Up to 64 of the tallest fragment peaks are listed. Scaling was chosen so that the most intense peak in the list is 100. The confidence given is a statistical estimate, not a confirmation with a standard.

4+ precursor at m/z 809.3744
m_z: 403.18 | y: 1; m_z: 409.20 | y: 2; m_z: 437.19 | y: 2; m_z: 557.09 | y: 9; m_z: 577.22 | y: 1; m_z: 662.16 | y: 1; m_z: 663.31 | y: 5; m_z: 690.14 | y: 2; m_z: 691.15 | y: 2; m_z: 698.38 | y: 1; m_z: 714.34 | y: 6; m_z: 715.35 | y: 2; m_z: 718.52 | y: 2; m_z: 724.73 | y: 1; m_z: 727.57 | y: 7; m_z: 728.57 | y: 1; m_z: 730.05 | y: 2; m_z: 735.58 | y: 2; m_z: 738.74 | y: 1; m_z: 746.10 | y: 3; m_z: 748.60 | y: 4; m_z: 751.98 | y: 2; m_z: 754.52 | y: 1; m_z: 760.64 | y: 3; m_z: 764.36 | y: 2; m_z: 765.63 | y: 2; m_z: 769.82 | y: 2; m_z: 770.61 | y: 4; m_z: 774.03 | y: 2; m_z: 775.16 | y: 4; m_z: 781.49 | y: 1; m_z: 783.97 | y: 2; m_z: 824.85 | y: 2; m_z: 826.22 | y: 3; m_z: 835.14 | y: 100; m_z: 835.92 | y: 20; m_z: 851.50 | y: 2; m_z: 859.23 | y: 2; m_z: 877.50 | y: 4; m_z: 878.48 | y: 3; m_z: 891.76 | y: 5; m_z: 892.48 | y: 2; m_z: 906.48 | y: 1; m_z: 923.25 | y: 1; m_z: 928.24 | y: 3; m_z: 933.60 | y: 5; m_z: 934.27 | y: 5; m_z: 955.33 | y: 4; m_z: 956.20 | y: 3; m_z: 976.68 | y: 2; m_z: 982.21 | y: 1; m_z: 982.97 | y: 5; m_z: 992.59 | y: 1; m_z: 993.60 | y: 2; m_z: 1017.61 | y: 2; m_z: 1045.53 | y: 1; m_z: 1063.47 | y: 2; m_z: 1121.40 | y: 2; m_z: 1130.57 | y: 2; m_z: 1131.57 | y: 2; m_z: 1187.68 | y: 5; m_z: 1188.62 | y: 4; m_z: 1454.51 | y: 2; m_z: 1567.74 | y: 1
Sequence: AAM[+15.9949]FPETLDEGM[+15.9949]QIPSTQFDAAHPTNVQR (probable, 90%)
Elemental formula: C138H212N38O48S2
Calculated mass: 3233.4758 Da
Explained intensity: 51%
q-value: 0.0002
Order not fixed by the main ion series: A1-F4, P5-E6, E10-Q13, P15-D20, A21-H23, P24-R29
Labelled peaks:
- 437.19: b4
- 557.09: y15+++
- 663.31: b6
- 714.34: y6
- 715.35: y6 isotope
- 748.60: y20+++
- 764.36: b7
- 835.14: y15++
- 877.50: b8
- 891.76: y16++
- 933.60: y25+++
- 993.60: y9

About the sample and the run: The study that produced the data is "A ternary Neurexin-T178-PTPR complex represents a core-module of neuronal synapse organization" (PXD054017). Organisms in this study: Mus musculus and Rattus norvegicus. Sample conditions: material: brain membrane fraction; treatment: affinity purification with anti-NRX1A; method: Orbitrap Elite, CID top10. The proteins were cleaved with trypsin. The spectra were recorded with CID fragmentation. Fragment tolerance: 0.5 m/z.